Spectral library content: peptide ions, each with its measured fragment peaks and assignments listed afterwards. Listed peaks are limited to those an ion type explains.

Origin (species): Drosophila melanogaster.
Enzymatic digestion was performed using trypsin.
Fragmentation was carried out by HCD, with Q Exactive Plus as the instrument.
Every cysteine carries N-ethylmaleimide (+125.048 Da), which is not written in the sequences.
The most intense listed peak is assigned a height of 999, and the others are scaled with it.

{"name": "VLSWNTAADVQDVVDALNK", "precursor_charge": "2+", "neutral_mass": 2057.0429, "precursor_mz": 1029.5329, "peaks": [[147.1128,83,"y1"],[159.0916,392,"immonium W"],[185.1648,254,"a2"],[200.1393,95,"internal VQ-CO"],[213.1597,306,"b2"],[216.0977,108,"internal NT"],[228.1342,85,"internal VQ"],[246.1236,159,"internal SW-CO"],[261.1557,442,"y2"],[274.1184,248,"internal SW"],[282.1811,104,"b3-H2O"],[300.1917,275,"b3"],[301.1294,109,"internal WN"],[343.1610,84,"internal DVQ"],[374.2397,258,"y3"],[388.1615,173,"internal SWN"],[445.2769,400,"y4"],[468.2607,192,"b4-H2O"],[489.2092,110,"internal SWNT"],[501.2455,62,"internal LSWN"],[560.3040,608,"y5"],[582.3034,65,"b5-H2O"],[600.3131,130,"b5"],[659.3718,422,"y6"],[683.3519,116,"b6-H2O"],[701.3619,89,"b6"],[754.3886,135,"b7-H2O"],[758.4412,202,"y7"],[772.4011,84,"b7"],[825.4258,68,"b8-H2O"],[826.4131,71,"b8-NH3"],[871.4261,103,"y16-NH3++"],[873.4675,308,"y8"],[879.9365,66,"y16++"],[914.4430,99,"y17-H2O++"],[914.9434,143,"y17-NH3++"],[958.4612,100,"b9"],[984.5025,125,"y9-NH3"],[1001.5259,474,"y9"],[1020.5241,114,"p-H2O++"],[1021.0212,161,"p-NH3++"],[1100.5945,394,"y10"],[1215.6215,734,"y11"],[1286.6594,999,"y12"],[1357.6964,728,"y13"],[1458.7437,543,"y14"],[1554.7742,61,"y15-H2O"],[1555.7666,124,"y15-NH3"],[1572.7865,474,"y15"],[1845.8981,88,"y17"]]}
Confidence in the match: almost certain, 99%

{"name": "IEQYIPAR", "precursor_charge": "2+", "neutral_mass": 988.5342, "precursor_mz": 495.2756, "peaks": [[70.0660,101,"immonium P"],[84.0451,119,"immonium E-H2O"],[86.0972,999,"immonium L/I"],[101.0715,202,"immonium Q"],[102.0555,127,"immonium E"],[136.0759,267,"immonium Y"],[175.1192,140,"y1"],[215.1394,370,"a2"],[240.0981,48,"internal EQ-H2O"],[243.1342,250,"b2"],[258.1086,42,"internal EQ"],[326.1827,39,"y3-NH3"],[343.2092,456,"y3"],[371.1932,86,"b3"],[374.2106,31,"y6++"],[456.2934,130,"y4"],[619.3569,286,"y5"],[730.3890,52,"y6-NH3"],[747.4154,401,"y6"],[876.4581,116,"y7"]]}
Confidence in the match: almost certain, 99%

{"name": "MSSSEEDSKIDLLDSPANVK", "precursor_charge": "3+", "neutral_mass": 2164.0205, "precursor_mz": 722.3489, "peaks": [[175.0715,57,"internal SS"],[191.0850,473,"a2"],[201.0695,85,"b2-H2O"],[201.1235,125,"internal ID-CO"],[216.1346,61,"y4++"],[219.0800,407,"b2"],[229.1186,113,"internal ID"],[246.1811,73,"y2"],[283.1402,77,"internal PAN"],[288.1013,181,"b3-H2O"],[360.2242,65,"y3"],[375.1330,67,"b4-H2O"],[528.3146,410,"y5"],[605.2505,101,"b11++"],[615.3469,635,"y6"],[700.3953,133,"y13++"],[712.3660,67,"y7-H2O"],[730.3734,999,"y7"],[757.9072,137,"y14++"],[813.4260,54,"y15-H2O++"],[813.9238,80,"y15-H2O++ 13C"],[822.4285,251,"y15++"],[843.4575,426,"y8"],[877.9460,79,"y16-H2O++"],[886.9494,164,"y16++"],[930.4660,390,"y17++"],[956.5446,212,"y9"],[964.9777,64,"y18-H2O++"],[965.4781,98,"y18-H2O++ 13C"],[973.9821,935,"y18++"],[1008.4964,110,"y19-H2O++"],[1017.4974,785,"y19++"],[1071.5687,395,"y10"],[1184.6544,191,"y11"],[1209.4961,136,"b11"],[1322.5800,111,"b12"]]}
Confidence in the match: almost certain, 99%

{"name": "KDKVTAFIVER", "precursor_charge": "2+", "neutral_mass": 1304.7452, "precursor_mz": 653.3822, "peaks": [[102.0555,113,"immonium E"],[120.0812,210,"immonium F"],[175.1192,257,"y1"],[226.1188,455,"b2-H2O"],[244.1288,304,"b2"],[343.1976,108,"internal DKV"],[372.2242,252,"b3"],[453.2827,308,"b4-H2O"],[471.2930,280,"b4"],[516.3139,83,"y4"],[531.8193,313,"y9++"],[572.3395,94,"b5"],[589.3333,194,"y10++"],[644.3754,430,"p-H2O++"],[663.3827,187,"y5"],[734.4198,245,"y6"],[835.4678,999,"y7"],[934.5359,571,"y8"],[1062.6342,229,"y9"],[1177.6564,245,"y10"]]}
Confidence in the match: almost certain, 99%

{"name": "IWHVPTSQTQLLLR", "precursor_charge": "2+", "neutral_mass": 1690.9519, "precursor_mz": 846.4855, "peaks": [[159.0915,12,"immonium W"],[175.1192,45,"y1"],[197.1288,10,"internal VP"],[199.1810,19,"internal LL-CO"],[209.1399,100,"internal HV-CO"],[227.1757,11,"internal LL"],[237.1348,199,"internal HV"],[272.1755,14,"a2"],[300.1705,13,"b2"],[324.1457,20,"internal WH"],[419.2194,16,"b3-H2O"],[423.2141,32,"internal WHV"],[437.2300,606,"b3"],[508.3037,67,"a4"],[536.2986,296,"b4"],[578.8378,17,"y10++"],[628.3699,10,"y11++"],[696.9024,125,"y12++"],[789.9431,21,"y13++"],[958.5642,10,"y8"],[1059.6167,13,"y9"],[1139.6478,11,"y10-NH3"],[1156.6694,999,"y10"],[1255.7383,137,"y11"],[1392.7986,28,"y12"]]}
Confidence in the match: almost certain, 99%